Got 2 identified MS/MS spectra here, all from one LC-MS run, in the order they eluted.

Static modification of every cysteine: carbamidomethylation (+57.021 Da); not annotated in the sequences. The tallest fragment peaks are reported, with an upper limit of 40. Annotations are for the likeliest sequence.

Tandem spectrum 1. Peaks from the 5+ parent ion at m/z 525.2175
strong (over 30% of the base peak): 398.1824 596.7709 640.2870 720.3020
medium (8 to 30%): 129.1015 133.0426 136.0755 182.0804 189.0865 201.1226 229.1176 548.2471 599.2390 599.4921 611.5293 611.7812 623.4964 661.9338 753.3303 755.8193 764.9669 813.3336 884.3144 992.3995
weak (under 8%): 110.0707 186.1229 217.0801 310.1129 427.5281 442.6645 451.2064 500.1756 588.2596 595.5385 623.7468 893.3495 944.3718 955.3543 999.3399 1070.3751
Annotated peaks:
m/z 110.0707: H immonium
m/z 133.0426: C(cam) immonium
m/z 189.0865: internal DT-28
m/z 201.1226: a2
m/z 217.0801: internal DT
m/z 229.1176: b2
m/z 310.1129: internal DGH
m/z 398.1824: y10^3+
m/z 451.2064: y7^2+
m/z 548.2471: y9^2+
m/z 588.2596: y10-17^2+
m/z 596.7709: y10^2+
m/z 640.2870: y11^2+
m/z 661.9338: y17^3+
m/z 720.3020: y12^2+
m/z 755.8193: y13^2+
m/z 764.9669: y20^3+
m/z 813.3336: y14^2+
m/z 893.3495: y15^2+
m/z 992.3995: y17^2+
Suggested sequence: LDTDGHPTCDACSPGHSGRHCER (prob. 99%)
Taxon: Homo sapiens
Measured neutral mass: 2621.051 Da

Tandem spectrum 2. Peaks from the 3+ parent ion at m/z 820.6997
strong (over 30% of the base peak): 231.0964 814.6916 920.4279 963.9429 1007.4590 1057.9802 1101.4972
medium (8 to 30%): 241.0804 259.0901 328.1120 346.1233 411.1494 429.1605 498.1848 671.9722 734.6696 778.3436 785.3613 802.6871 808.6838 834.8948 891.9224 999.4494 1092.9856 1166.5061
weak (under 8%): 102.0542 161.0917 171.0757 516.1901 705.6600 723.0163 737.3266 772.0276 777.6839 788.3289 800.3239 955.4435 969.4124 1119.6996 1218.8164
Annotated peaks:
m/z 102.0542: a1
m/z 231.0964: a2
m/z 241.0804: b2-18
m/z 259.0901: b2
m/z 328.1120: b3-18
m/z 346.1233: b3
m/z 429.1605: b4-18
m/z 516.1901: b5-18
m/z 705.6600: y19^3+
m/z 734.6696: y20^3+
m/z 737.3266: b14-18^2+
m/z 777.6839: y21^3+
m/z 785.3613: y13^2+
m/z 814.6916: parent-18^3+
m/z 834.8948: y14^2+
m/z 891.9224: y15^2+
m/z 920.4279: y16^2+
m/z 963.9429: y17^2+
m/z 969.4124: y8
m/z 1007.4590: y18^2+
m/z 1057.9802: y19^2+
m/z 1092.9856: y20-17^2+
m/z 1101.4972: y20^2+
Suggested sequence: EESTSSGNVSNRKDETNARDTY (prob. 90%)
Taxon: Homo sapiens
Measured neutral mass: 2459.077 Da

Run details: Sample organism: Homo sapiens. Fragmentation mode: HCD.